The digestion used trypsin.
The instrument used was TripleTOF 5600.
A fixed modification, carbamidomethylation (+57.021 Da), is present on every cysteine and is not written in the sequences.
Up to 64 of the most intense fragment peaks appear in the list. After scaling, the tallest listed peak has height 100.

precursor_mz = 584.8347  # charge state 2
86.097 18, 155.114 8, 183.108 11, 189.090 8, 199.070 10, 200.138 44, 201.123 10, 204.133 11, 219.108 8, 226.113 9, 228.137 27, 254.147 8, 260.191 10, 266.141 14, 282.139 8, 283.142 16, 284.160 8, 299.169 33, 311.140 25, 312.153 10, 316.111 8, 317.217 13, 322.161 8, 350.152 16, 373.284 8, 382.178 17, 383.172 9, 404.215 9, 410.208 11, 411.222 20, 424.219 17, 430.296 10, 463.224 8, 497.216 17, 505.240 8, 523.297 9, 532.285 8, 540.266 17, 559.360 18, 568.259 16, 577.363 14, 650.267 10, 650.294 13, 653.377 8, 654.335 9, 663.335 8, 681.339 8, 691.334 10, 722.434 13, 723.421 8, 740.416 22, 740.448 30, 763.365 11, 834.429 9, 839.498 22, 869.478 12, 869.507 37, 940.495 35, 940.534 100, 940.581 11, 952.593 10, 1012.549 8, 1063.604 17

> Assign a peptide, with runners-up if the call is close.
ESLVYFLIGK - 99%

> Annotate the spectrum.
740.448 y6, 839.498 y7, 411.222 b4-H2O, 86.097 imm L/I, 577.363 y5, 317.217 y3, 204.133 y2, 199.070 b2-H2O, 312.153 b3-H2O, 430.296 y4, 952.593 y8, 834.429 b7-H2O, 189.090 a2, 723.421 y6-NH3

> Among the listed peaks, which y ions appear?
y2, y3, y4, y5, y6, y7 and y8.

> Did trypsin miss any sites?
No missed sites.